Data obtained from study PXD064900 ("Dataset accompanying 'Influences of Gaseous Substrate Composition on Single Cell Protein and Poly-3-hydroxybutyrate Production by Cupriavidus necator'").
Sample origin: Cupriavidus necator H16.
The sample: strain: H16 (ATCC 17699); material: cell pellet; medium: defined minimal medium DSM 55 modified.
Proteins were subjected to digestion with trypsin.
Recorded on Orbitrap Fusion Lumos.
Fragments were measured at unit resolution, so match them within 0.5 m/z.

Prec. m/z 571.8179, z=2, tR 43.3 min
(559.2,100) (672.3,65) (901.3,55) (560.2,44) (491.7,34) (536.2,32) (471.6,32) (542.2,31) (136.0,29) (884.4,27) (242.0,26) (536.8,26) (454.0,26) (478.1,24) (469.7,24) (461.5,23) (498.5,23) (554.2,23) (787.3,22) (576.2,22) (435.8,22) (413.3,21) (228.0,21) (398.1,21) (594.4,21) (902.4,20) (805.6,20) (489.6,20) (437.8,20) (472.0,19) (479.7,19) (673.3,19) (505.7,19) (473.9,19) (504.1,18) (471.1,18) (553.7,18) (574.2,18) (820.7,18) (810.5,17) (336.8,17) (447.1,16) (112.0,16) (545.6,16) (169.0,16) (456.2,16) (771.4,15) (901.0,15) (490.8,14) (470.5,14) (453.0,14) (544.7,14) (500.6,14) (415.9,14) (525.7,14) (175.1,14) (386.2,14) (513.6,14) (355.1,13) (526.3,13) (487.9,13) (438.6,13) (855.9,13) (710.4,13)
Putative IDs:
  AGLNDLGQAKR (prob. 0.99)
Molecular formula: C47H83N17O16
Explained intensity: 37%
Bond coverage: 6 of 10
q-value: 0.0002
Species: Cupriavidus necator
Neutral mass: 1141.621 Da
Peak annotations: 175.1 (y1), 242.0 (b3), 336.8 (y6++), 453.0 (b5-H2O), 454.0 (b5-NH3), 471.1 (b5), 536.2 (y10++), 542.2 (y5-NH3), 559.2 (y5), 560.2 (y5 isotope), 672.3 (y6), 673.3 (y6 isotope), 787.3 (y7), 884.4 (y8-NH3), 901.3 (y8), 902.4 (y8 isotope)